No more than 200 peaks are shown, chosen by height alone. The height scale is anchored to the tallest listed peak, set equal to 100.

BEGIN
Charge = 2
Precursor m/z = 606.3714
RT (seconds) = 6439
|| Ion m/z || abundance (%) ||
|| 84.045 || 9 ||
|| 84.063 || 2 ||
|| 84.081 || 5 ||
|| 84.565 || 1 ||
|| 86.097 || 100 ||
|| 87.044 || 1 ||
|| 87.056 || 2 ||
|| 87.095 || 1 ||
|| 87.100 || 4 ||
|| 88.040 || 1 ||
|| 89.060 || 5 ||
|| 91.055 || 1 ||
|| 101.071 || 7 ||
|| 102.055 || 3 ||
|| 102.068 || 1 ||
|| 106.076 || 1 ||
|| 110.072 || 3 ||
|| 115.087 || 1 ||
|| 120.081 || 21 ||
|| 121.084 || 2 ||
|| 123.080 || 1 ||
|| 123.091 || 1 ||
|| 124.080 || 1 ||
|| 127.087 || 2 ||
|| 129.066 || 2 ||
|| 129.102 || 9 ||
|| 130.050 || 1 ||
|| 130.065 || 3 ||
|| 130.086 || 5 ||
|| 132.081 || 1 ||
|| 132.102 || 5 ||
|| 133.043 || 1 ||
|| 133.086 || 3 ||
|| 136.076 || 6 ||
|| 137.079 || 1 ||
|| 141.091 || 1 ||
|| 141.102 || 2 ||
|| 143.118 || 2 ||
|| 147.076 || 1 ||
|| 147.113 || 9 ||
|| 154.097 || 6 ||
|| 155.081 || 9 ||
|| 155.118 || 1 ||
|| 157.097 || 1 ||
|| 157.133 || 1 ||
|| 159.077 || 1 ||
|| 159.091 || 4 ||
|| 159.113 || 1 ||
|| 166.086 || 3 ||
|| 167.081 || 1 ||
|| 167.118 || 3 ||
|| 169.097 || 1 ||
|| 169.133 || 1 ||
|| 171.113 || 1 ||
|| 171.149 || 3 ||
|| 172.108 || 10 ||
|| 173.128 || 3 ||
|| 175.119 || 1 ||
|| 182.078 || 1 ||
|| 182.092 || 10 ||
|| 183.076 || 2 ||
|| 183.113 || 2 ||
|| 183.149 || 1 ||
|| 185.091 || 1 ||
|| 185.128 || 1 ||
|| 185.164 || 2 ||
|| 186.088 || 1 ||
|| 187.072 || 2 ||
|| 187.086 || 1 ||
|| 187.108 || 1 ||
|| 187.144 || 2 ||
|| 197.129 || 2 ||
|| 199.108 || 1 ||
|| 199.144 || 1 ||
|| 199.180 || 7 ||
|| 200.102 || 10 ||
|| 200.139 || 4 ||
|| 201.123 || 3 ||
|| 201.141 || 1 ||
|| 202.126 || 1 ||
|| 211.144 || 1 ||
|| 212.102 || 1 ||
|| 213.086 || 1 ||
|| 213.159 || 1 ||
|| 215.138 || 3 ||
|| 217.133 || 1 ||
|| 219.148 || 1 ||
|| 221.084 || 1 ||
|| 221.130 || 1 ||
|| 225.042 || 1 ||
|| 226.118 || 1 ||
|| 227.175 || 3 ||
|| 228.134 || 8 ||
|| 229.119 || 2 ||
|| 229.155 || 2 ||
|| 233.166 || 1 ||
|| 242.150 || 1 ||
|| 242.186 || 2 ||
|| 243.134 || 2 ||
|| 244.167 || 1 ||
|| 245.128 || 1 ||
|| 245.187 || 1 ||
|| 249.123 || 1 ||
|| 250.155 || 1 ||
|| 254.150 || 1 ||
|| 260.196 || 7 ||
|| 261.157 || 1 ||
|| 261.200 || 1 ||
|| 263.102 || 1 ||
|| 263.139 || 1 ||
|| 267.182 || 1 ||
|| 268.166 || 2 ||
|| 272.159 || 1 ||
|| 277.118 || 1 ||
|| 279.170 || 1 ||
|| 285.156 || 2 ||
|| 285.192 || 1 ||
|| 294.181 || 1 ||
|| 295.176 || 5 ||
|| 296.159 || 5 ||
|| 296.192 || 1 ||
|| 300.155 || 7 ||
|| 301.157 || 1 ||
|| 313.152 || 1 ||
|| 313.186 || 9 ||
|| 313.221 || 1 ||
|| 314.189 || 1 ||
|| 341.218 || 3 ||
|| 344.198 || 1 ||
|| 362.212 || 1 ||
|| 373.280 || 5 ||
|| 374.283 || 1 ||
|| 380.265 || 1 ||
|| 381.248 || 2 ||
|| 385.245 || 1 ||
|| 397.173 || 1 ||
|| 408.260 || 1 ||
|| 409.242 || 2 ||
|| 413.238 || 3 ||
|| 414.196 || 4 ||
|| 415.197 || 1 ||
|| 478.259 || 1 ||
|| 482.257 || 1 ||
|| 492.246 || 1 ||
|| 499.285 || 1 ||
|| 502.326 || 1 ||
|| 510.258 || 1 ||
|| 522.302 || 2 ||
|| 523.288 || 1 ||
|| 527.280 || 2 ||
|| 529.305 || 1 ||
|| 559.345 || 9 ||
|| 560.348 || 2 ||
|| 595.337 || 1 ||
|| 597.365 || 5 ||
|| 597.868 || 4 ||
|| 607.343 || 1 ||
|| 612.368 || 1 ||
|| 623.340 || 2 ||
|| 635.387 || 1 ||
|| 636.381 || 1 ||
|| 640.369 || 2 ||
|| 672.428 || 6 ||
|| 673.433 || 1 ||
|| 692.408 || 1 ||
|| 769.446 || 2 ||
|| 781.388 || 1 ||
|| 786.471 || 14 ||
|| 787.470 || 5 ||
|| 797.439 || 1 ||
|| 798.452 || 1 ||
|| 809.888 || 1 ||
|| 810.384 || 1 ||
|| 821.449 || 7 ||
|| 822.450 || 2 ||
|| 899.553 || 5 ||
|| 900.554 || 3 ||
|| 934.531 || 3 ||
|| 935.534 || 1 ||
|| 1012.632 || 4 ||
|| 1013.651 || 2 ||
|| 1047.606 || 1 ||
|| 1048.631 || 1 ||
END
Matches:
- QALINIGEILK: 0.99
Chemical formula: C55H98N14O16
Calculated mass: 1210.7285 Da
Precursor error: -0.2 ppm
Intensity explained: 67%
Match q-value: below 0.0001
Protein match: 2-iminobutanoate/2-iminopropanoate deaminase (rida, Q6AXL2)
Position in protein: 56-66
Protein's organism: Danio rerio
Precursor neutral mass: 1210.728 Da
Order taken from the database: Q1-A2
Fragment assignments:
mz,ion
84.05,immonium E-H2O
84.08,immonium K-NH3
86.10,immonium L/I
87.06,immonium N
101.07,a1
102.06,immonium E
129.10,y1-H2O
130.09,y1-NH3
143.12,IG-CO internal
147.11,y1
157.13,AL-CO internal
159.08,GE-CO internal
171.11,IG internal
172.11,a2
182.09,b2-H2O
183.08,b2-NH3
185.13,AL internal
187.07,GE internal
199.18,LI-CO internal
200.10,b2
200.14,IN-CO internal
201.14,IN-CO internal M+1
215.14,EI-CO internal
227.18,LI internal
228.13,IN internal
242.19,y2-H2O
243.13,EI internal
260.20,y2
261.20,y2 M+1
285.16,NIG internal
285.19,a3
295.18,b3-H2O
296.16,b3-NH3
300.16,IGE internal
301.16,IGE internal M+1
313.19,b3
314.19,b3 M+1
341.22,LIN internal
373.28,y3
374.28,y3 M+1
408.26,b4-H2O
409.24,b4-NH3
413.24,IGEI internal
414.20,NIGE internal
415.20,NIGE internal M+1
502.33,y4
522.30,b5-H2O
523.29,b5-NH3
559.35,y5
560.35,y5 M+1
597.37,p-H2O²⁺
597.87,p-H2O²⁺ M+1
635.39,b6-H2O
672.43,y6
673.43,y6 M+1
692.41,b7-H2O
769.45,y7-NH3
786.47,y7
787.47,y7 M+1
821.45,b8-H2O
822.45,b8-H2O M+1
899.55,y8
900.55,y8 M+1
934.53,b9-H2O
935.53,b9-H2O M+1
1012.63,y9

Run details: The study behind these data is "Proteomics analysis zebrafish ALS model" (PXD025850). The material is from Danio rerio. Recorded for this sample: material: whole larvae; time: 6 days post fertilization. The enzyme used for digestion was trypsin. Run on Q Exactive.